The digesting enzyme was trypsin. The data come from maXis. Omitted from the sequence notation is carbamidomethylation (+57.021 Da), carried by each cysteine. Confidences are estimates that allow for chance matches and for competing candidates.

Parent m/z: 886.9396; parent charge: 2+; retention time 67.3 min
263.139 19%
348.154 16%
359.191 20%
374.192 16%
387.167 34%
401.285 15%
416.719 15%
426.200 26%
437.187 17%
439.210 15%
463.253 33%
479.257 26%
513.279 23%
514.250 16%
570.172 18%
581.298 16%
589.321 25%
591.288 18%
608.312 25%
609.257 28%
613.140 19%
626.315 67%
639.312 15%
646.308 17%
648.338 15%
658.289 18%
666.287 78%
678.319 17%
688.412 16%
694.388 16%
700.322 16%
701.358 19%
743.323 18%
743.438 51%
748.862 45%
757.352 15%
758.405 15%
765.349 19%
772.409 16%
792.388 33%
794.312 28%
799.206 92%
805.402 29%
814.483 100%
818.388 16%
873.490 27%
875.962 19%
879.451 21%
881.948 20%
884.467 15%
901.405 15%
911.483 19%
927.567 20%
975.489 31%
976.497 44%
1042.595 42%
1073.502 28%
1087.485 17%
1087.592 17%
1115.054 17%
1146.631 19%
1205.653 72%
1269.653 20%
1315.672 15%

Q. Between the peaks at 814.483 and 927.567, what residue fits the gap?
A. A difference of 113.084 is observed; it matches leucine or isoleucine (L/I), residue mass 113.084.

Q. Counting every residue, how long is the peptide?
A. It contains 14 residues.

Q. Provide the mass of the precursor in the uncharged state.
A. 1771.865 Da; that is (m/z − 1.00728) times 2.

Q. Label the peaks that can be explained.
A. 401.285 (y3); 437.187 (b3); 513.279 (y9-NH3^2); 570.172 (internal CMYD); 743.438 (y6); 748.862 (y12^2); 805.402 (y13^2); 814.483 (y7); 927.567 (y8); 1042.595 (y9); 1205.653 (y10)

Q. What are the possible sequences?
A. YICMYDIADQVLLR (confident)

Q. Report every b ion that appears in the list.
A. b3.